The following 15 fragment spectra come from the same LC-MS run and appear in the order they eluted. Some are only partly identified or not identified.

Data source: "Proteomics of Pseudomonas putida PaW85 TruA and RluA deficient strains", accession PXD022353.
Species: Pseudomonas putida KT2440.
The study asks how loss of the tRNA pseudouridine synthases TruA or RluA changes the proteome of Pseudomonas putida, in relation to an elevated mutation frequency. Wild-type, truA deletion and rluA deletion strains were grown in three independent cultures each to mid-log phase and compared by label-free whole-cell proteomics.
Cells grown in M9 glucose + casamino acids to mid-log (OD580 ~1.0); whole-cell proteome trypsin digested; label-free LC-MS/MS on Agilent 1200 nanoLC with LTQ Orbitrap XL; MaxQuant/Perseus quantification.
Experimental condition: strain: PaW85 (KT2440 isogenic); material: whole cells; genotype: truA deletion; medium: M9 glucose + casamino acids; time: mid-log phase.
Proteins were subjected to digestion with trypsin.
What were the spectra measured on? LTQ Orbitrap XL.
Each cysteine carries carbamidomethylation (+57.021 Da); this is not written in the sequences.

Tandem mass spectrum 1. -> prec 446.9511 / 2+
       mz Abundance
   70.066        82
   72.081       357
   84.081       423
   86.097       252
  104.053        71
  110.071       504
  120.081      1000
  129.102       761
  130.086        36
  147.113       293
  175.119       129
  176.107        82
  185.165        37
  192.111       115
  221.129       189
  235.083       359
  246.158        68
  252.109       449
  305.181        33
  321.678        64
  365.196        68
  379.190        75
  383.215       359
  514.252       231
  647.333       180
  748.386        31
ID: no confident match

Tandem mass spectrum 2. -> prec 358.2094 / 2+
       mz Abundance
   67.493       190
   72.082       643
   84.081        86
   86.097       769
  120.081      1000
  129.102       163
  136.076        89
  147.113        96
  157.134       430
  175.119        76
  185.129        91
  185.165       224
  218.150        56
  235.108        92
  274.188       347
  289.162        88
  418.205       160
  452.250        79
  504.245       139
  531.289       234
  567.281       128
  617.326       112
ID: ALIEGGR
Probability: 0.85
Lower-ranked matches: other - 0.15
Fragment assignments:
Imm-L/I	86.097
a2	157.134
y1	175.119
b2	185.129
y3	289.162
y4	418.205
y5	531.289

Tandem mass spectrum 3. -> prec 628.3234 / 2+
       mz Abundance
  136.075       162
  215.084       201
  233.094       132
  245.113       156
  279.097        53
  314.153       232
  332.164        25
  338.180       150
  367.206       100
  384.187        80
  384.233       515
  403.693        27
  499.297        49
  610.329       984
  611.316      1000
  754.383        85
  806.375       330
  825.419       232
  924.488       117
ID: MTVVAADGQHVK
Probability: 0.90
Fragment assignments:
b2-H2O	215.084
b2	233.094
b3-H2O	314.153
b3	332.164
y7	754.383
y8	825.419
y9	924.488

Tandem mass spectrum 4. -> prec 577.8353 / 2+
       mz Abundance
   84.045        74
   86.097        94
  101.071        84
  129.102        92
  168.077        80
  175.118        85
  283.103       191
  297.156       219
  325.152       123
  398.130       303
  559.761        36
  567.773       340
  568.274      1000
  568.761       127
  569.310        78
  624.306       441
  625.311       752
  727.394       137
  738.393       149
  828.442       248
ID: no reliable match

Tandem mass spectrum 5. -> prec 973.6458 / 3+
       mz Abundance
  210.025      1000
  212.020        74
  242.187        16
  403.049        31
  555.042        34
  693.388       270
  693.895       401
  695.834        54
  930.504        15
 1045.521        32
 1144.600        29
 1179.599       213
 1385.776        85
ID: unknown

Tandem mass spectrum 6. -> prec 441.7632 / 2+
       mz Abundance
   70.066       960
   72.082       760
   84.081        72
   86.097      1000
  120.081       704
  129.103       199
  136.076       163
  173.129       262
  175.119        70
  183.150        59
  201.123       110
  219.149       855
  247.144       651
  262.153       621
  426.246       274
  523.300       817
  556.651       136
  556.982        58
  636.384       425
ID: FVLPPGPR
Probability: 0.80
Lower-ranked matches: other - 0.20
Fragment assignments:
Imm-P	70.066
Imm-V	72.082
Imm-L/I	86.097
Imm-F	120.081
y1	175.119
a2	219.149
b2	247.144
y5²⁺	262.153
y4	426.246
y5	523.300
y6	636.384

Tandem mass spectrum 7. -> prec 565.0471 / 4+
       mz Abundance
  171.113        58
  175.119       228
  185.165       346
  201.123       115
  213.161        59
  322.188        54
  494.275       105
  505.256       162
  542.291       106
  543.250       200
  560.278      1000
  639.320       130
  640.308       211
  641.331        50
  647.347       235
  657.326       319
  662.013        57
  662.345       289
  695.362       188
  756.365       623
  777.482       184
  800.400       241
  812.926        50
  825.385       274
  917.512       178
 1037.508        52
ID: unknown

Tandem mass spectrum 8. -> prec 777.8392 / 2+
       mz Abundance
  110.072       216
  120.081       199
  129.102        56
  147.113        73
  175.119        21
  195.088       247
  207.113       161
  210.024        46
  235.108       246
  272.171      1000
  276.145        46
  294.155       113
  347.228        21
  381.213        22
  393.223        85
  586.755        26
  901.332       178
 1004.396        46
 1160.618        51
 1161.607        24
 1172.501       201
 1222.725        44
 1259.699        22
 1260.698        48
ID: no confident match

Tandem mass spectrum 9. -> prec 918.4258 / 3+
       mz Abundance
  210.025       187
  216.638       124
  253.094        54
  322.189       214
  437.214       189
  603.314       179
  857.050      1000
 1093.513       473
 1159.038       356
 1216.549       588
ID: ALHDMGCYEVSLGDTIGTGTAGDTRR
Probability: 0.60
Lower-ranked matches: other - 0.40
Fragment assignments:
y3²⁺	216.638
internal HD	253.094
b3	322.189
b4	437.214
y12²⁺	603.314
y24³⁺	857.050
y21²⁺	1093.513
y22²⁺	1159.038
y23²⁺	1216.549

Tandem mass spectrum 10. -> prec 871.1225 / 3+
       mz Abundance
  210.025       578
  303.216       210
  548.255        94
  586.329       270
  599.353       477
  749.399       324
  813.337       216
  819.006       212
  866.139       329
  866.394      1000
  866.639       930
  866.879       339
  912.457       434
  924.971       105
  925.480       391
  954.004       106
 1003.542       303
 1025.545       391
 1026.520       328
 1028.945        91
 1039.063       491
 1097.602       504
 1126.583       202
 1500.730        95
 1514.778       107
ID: YSNGLAVGWREPIAPTTAQPAVAKN
Probability: 0.60
Lower-ranked matches: other - 0.40
Fragment assignments:
y6	599.353
y18²⁺	954.004
y19²⁺	1003.542
y20²⁺	1039.063
y11	1097.602
b14	1514.778

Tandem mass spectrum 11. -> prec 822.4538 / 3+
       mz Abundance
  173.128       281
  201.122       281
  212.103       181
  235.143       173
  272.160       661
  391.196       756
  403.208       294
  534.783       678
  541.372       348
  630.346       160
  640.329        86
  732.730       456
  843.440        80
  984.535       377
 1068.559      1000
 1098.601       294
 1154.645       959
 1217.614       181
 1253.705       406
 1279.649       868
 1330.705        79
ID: no confident match

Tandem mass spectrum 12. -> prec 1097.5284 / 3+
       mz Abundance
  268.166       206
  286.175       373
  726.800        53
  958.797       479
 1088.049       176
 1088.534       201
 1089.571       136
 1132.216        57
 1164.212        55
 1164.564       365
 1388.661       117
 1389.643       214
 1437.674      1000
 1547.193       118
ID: no reliable match

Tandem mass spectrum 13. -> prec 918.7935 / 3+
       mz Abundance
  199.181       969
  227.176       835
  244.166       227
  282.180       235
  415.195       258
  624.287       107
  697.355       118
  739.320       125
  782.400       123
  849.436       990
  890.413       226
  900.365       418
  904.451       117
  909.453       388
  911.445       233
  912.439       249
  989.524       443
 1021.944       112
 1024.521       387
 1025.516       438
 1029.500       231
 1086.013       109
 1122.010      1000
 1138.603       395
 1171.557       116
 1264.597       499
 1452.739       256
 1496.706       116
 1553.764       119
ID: no peptide assigned

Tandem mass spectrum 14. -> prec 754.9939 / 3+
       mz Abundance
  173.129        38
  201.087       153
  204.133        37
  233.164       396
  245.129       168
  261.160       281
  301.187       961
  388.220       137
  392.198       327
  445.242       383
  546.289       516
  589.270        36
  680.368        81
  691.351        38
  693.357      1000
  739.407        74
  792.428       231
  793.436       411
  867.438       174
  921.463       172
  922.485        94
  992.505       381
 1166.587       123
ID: none found

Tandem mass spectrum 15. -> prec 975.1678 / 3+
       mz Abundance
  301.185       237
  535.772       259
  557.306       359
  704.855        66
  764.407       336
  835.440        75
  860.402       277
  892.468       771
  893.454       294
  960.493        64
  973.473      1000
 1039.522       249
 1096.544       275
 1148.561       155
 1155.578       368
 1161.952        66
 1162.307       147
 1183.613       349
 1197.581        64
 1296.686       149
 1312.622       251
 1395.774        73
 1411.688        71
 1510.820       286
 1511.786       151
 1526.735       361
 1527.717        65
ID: unidentified